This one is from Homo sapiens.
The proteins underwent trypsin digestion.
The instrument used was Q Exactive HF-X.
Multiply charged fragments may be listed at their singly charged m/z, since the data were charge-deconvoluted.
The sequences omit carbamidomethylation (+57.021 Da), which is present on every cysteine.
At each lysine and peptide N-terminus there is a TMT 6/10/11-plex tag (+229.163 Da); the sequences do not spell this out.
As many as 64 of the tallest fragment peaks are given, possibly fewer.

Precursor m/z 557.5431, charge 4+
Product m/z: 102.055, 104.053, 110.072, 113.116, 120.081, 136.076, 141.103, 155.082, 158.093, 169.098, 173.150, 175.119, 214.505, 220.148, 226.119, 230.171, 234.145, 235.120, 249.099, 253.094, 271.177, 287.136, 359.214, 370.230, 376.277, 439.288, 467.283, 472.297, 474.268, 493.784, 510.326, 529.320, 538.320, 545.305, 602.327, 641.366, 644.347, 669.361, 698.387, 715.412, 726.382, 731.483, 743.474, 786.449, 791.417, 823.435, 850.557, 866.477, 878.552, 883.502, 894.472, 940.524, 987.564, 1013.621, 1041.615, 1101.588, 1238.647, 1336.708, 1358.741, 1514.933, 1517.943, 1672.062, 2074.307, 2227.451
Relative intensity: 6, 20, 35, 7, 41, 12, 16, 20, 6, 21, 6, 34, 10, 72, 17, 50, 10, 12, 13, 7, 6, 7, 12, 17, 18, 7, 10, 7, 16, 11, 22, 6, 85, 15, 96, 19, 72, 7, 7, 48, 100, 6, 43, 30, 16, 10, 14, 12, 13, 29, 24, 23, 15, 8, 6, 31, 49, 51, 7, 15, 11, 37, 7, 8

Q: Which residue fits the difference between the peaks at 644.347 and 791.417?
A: The two peaks differ by 147.070; this matches phenylalanine (F), residue mass 147.068.

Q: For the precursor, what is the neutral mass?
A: Take the m/z, subtract 1.00728, multiply what remains by 4, and you get 2226.143 Da.

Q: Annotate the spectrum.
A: b(4) 644.347; whole tag 230.171; y(9) 1238.647; y(5) 743.474; imm. F 120.081; imm. H 110.072; y(1) 175.119; y(8) 1101.588; b(5) 791.417; b(1) 359.214; y(7)++ 493.784; b(2) 472.297; imm. E 102.055; b(3) 529.320; y(1)-NH3 158.093

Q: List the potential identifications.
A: ELGDFTPHDNEPGKGR (prob. 99%)

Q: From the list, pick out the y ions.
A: y1, y5, y7, y8 and y9.

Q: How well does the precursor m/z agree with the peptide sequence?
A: With a calculated m/z of 557.5431, the error comes to -0.1 ppm.